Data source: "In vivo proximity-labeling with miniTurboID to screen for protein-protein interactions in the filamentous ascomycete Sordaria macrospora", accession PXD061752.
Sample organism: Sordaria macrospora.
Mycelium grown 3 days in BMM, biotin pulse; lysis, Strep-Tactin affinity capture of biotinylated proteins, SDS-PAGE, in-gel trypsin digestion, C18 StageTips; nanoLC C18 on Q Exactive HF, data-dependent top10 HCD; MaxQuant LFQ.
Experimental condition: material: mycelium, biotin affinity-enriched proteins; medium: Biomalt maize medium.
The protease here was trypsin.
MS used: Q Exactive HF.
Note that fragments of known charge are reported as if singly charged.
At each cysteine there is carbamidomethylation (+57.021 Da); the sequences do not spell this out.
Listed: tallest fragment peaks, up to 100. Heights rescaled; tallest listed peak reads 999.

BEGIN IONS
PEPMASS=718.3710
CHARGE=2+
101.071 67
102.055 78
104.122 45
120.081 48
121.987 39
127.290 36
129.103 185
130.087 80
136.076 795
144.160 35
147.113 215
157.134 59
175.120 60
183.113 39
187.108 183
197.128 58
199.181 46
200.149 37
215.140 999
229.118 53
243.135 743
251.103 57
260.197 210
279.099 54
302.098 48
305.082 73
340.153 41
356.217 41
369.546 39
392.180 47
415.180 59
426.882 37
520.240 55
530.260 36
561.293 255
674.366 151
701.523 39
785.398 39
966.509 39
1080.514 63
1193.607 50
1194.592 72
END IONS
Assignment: LELDYQLGEDIK
Confidence: 0.99
Runners-up: none
Mass error: +2.2 ppm; Share of listed intensity explained: 80%; Cleavages seen: 6 of 11; From protein: Nucleosome assembly protein (SMACR_04506, A0A8S9A309); Taxon: Sordaria macrospora
Fragment annotation:
215.140,a2
136.076,immonium Y
243.135,b2
561.293,y5
147.113,y1
260.197,y2
129.103,y1-18
674.366,y6
130.087,y1-17
102.055,immonium E
101.071,immonium Q
1080.514,y9
415.180,internal-LGED
251.103,internal-DY-28
520.240,internal-LDYQ
279.099,internal-DY
229.118,internal-LD
1193.607,y10
302.098,internal-GED
392.180,internal-LDY
356.217,b3
785.398,y7-17